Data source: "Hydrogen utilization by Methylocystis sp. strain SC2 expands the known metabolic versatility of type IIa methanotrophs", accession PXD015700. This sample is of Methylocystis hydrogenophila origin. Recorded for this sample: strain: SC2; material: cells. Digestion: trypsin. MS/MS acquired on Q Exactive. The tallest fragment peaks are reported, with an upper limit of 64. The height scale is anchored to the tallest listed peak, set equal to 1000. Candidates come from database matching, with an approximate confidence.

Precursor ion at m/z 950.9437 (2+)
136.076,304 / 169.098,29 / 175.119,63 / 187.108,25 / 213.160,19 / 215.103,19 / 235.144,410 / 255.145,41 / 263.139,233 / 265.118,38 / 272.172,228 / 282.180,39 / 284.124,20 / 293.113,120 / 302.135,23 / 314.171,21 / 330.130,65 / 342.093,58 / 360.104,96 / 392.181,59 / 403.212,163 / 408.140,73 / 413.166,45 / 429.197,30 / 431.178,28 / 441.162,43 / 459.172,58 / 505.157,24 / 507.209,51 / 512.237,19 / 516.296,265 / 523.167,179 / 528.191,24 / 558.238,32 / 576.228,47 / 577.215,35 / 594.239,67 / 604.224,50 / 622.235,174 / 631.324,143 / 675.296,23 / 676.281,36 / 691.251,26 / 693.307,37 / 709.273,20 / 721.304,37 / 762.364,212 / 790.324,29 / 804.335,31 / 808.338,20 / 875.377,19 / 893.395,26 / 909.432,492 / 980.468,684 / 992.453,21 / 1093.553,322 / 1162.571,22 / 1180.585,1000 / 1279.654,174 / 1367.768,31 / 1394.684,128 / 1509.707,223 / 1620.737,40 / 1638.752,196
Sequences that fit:
1) VYEDDVSLAFMDIMPR - secure
Elemental formula: C84H129N19O27S2 | Mass error: -1.0 ppm | Intensity explained: 92% | Bonds covered: 14 of 15 | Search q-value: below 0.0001 | Residues the ladder does not order: V1-Y2
Peak identities: 175.12 (y1) | 272.17 (y2) | 403.21 (y3) | 516.30 (y4) | 631.32 (y5) | 762.36 (y6) | 909.43 (y7) | 980.47 (y8) | 1093.55 (y9) | 1180.59 (y10) | 1279.65 (y11) | 1394.68 (y12) | 1509.71 (y13) | 1638.75 (y14) | 263.14 (b2) | 392.18 (b3) | 507.21 (b4) | 622.24 (b5) | 721.30 (b6) | 808.34 (b7) | 992.45 (b9) | 255.15 (y2-NH3) | 1162.57 (y10-H2O) | 1620.74 (y14-H2O) | 604.22 (b5-H2O) | 790.32 (b7-H2O) | 235.14 (a2) | 594.24 (a5) | 693.31 (a6) | 169.10 (internal VS-H2O) | 187.11 (internal VS) | 215.10 (internal DV) | 265.12 (internal YE-CO) | 284.12 (internal DVS-H2O) | 293.11 (internal YE) | 302.14 (internal DVS) | 330.13 (internal DDV) | 342.09 (internal EDD-H2O) | 360.10 (internal EDD) | 408.14 (internal YED) | 459.17 (internal EDDV) | 523.17 (internal YEDD) | 136.08 (immonium Y)